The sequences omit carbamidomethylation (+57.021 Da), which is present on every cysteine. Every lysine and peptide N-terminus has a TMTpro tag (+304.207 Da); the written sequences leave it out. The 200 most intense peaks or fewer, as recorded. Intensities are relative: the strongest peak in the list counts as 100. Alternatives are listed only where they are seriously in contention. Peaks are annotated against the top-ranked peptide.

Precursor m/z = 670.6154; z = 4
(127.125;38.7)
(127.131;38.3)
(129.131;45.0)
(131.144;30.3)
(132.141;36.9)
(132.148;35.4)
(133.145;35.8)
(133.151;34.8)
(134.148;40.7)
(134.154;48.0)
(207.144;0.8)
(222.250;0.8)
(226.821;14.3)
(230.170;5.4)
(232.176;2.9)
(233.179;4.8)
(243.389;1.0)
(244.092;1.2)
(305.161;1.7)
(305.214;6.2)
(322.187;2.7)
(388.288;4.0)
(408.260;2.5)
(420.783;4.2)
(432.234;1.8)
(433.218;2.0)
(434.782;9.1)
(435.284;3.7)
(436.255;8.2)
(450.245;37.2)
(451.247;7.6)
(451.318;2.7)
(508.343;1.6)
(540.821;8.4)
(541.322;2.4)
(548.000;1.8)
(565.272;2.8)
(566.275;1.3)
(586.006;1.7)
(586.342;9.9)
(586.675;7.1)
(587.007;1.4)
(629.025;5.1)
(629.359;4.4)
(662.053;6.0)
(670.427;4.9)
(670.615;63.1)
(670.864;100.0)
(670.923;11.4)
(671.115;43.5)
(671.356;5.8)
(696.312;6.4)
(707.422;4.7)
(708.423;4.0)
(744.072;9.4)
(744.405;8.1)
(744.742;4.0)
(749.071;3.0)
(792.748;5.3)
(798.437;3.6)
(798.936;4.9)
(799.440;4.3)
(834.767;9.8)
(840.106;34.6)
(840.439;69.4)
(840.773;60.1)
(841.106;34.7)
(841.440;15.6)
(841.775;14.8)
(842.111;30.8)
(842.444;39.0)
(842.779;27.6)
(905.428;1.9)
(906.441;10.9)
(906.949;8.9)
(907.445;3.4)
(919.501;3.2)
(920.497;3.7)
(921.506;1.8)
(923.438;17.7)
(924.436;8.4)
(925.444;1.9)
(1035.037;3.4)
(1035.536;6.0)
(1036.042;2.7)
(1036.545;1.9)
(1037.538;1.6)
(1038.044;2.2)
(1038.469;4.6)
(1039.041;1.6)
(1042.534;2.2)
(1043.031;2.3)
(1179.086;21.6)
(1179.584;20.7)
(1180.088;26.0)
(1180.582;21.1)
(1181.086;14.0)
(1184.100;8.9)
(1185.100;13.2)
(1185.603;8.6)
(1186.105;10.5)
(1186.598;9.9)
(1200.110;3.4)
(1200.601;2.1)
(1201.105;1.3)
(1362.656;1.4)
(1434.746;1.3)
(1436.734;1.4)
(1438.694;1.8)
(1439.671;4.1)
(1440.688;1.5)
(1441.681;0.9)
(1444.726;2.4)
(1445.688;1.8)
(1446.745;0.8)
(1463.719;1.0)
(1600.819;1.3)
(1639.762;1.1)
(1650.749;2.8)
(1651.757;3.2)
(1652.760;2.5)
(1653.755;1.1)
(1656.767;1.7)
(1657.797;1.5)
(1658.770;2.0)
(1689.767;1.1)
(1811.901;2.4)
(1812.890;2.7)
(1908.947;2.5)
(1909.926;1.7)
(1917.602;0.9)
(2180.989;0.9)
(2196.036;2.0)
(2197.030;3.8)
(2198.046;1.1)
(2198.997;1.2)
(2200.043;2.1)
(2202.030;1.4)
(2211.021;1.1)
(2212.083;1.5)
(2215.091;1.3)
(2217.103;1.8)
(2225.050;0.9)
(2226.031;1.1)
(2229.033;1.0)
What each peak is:
322.187 → y2
450.245 → y3
565.272 → y4
696.312 → y5
923.438 → y7
1038.469 → y8
1811.901 → y12
906.441 → y12++
436.255 → b1
434.782 → b2++
540.821 → b4++
548.000 → b6+++
586.342 → b7+++
629.025 → b8+++
662.053 → b9+++
744.072 → b11+++
305.161 → y2-NH3
432.234 → y3-H2O
433.218 → y3-NH3
905.428 → y7-H2O
408.260 → a1
670.615 → precursor++++
305.214 → cleaved tag
127.125 → reporter ion
127.131 → reporter ion
129.131 → reporter ion
131.144 → reporter ion
132.141 → reporter ion
132.148 → reporter ion
133.145 → reporter ion
133.151 → reporter ion
134.148 → reporter ion
134.154 → reporter ion
435.284 → b2++ 13C
451.247 → y3 13C
541.322 → b4++ 13C
566.275 → y4 13C
586.675 → b7+++ 13C
587.007 → b7+++ 13C2
629.359 → b8+++ 13C
670.864 → precursor++++ 13C
671.115 → precursor++++ 13C2
744.405 → b11+++ 13C
744.742 → b11+++ 13C2
906.949 → y12++ 13C
907.445 → y12++ 13C2
924.436 → y7 13C
925.444 → y7 13C2
1812.890 → y12 13C
Best hit: MKPDEKDQVMDQFR [0.99]
Modifications: only the fixed ones
Molecular formula: C98[13C]21H194N24[15N]6O34S2
Explained intensity: 54%
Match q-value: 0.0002
Taxon: Bdellovibrio bacteriovorus
Residues the ladder does not order: P3-D4, E5-K6, F13-R14

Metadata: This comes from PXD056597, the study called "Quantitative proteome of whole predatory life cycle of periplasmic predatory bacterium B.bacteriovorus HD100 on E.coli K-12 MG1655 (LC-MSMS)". Sample organism: Bdellovibrio bacteriovorus HD100. Sample details: strain: HD100 and K-12 MG1655; material: cell pellet; genotype: wild type; medium: Ca/HEPES buffer. The digesting enzyme was trypsin. What were the spectra measured on? Orbitrap Fusion Lumos.